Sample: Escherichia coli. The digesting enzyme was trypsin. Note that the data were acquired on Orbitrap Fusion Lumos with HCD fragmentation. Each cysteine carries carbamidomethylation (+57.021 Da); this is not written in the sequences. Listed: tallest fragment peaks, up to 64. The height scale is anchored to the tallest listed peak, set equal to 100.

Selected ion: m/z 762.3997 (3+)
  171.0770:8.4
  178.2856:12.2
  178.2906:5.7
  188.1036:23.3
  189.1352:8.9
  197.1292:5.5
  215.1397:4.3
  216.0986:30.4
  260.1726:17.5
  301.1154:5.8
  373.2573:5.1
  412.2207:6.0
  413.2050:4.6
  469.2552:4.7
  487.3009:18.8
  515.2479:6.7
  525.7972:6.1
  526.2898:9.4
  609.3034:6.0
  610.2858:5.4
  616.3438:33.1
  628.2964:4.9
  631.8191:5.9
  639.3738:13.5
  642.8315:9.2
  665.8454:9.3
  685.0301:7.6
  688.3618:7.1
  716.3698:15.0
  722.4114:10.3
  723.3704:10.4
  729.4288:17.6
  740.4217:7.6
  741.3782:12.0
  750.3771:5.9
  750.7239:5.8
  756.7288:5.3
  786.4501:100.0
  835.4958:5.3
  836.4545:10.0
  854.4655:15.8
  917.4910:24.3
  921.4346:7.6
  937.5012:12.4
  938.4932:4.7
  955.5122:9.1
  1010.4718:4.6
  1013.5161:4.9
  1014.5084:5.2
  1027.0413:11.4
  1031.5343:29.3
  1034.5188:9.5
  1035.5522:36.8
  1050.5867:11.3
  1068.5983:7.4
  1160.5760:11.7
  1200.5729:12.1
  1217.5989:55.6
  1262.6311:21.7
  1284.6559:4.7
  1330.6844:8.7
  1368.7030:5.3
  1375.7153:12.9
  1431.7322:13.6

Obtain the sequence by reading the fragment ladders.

The 3+ precursor at m/z 762.3997 corresponds to a neutral mass of 2284.177 Da.

Beginning at water plus a proton (19.018), read the y ions from the C-terminus:
y(n) 189.1352: +170.1174 = maybe A + V, or G + L/I; order not shown
y(n) 260.1726: +71.0374 = A
y(n) 373.2573: +113.0847 = L/I
y(n) 487.3009: +114.0436 = N
y(n) 616.3438: +129.0429 = E
y(n) 729.4288: +113.0850 = L/I
y(n) 786.4501: +57.0213 = G
y(n) 917.4910: +131.0409 = M
y(n) 1031.5343: +114.0433 = N
y(n) 1160.5760: +129.0417 = E
y(n) 1217.5989: +57.0229 = G
y(n) 1330.6844: +113.0855 = L/I
y(n) 1431.7322: +101.0478 = T
From the final y ion to the full peptide (MH+): 853.45 = residues left unassigned

b-ion ladder, read starting at the N-terminus, from a single proton (1.007):
b2 216.0986: +215.0913 = maybe N + T, or Q + S; order not shown
b4 412.2207: +196.1221 = maybe P + V; order not shown
b6 628.2964: +216.0757 = maybe D + T, or E + S; order not shown
b7 741.3782: +113.0818 = L/I
b8 854.4655: +113.0873 = L/I
b9 955.5122: +101.0467 = T
b10 1068.5983: +113.0861 = L/I
b(n) 1368.7030: +300.1047 = maybe H + Y, or N + W; order not shown

Together the steps give [215.0913 Da][196.1221 Da][216.0757 Da]LLTLGENMGLENLA[170.1174 Da], with each open stretch written as its mass. L stands for leucine or isoleucine, which have the same mass.

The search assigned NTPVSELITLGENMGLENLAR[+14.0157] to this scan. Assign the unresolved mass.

215.0913 = NT (calculated 215.091)
196.1221 = PV (calculated 196.121)
216.0757 = SE (calculated 216.075)
170.1174 = R[+14.0157] (calculated 170.117)
Peptide mass: 2284.173 Da (calculated).

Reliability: 0.90
Fragment annotation:
- 189.1352: y1
- 260.1726: y2
- 373.2573: y3
- 487.3009: y4
- 616.3438: y5
- 729.4288: y6
- 786.4501: y7
- 917.4910: y8
- 1031.5343: y9
- 1160.5760: y10
- 1217.5989: y11
- 609.3034: y11²⁺
- 1330.6844: y12
- 665.8454: y12²⁺
- 1431.7322: y13
- 716.3698: y13²⁺
- 1035.5522: y19²⁺
- 216.0986: b2
- 412.2207: b4
- 628.2964: b6
- 741.3782: b7
- 854.4655: b8
- 955.5122: b9
- 1068.5983: b10
- 1368.7030: b13
- 1013.5161: y9-H2O
- 1014.5084: y9-NH3
- 1200.5729: y11-NH3
- 1027.0413: y19-NH3²⁺
- 610.2858: b6-H2O
- 723.3704: b7-H2O
- 836.4545: b8-H2O
- 938.4932: b9-NH3
- 1050.5867: b10-H2O
- 188.1036: a2
- 756.7288: p-NH3³⁺
- 197.1292: int(PV)
- 215.1397: int(IT)
- 301.1154: int(GEN)
- 413.2050: int(PVSE)
- 526.2898: int(PVSEL)
- 639.3738: int(PVSELI)